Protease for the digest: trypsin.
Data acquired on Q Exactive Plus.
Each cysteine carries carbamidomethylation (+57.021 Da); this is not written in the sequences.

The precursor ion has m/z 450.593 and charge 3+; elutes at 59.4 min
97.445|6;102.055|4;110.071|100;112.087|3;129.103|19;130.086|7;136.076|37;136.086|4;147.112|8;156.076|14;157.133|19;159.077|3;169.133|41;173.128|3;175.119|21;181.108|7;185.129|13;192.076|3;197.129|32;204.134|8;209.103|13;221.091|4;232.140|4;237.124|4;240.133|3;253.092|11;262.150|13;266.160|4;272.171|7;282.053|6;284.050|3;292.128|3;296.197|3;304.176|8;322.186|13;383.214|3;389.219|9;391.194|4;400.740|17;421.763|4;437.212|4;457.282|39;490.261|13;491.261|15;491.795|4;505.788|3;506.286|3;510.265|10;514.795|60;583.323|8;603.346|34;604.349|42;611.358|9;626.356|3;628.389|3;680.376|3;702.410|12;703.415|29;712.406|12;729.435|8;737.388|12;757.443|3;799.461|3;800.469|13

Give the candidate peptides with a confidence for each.
* LAHN(+0.98)AITSLRPR (very high)

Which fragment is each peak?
{"110.071": "immonium H", "112.087": "immonium R-NH3", "157.133": "a(2)", "175.119": "y(1)", "181.108": "int. AH-CO", "185.129": "b(2)", "209.103": "int. AH", "253.092": "int. HN(+0.98)", "272.171": "y(2)", "304.176": "b(3)-H2O", "322.186": "b(3)", "389.219": "y(10)^3+", "421.763": "y(7)^2+", "437.212": "b(4)", "457.282": "y(8)^2+", "505.788": "y(9)-H2O^2+", "506.286": "y(9)-NH3^2+", "514.795": "y(9)^2+", "583.323": "y(10)^2+", "611.358": "y(5)-NH3", "628.389": "y(5)", "712.406": "y(6)-NH3", "729.435": "y(6)"}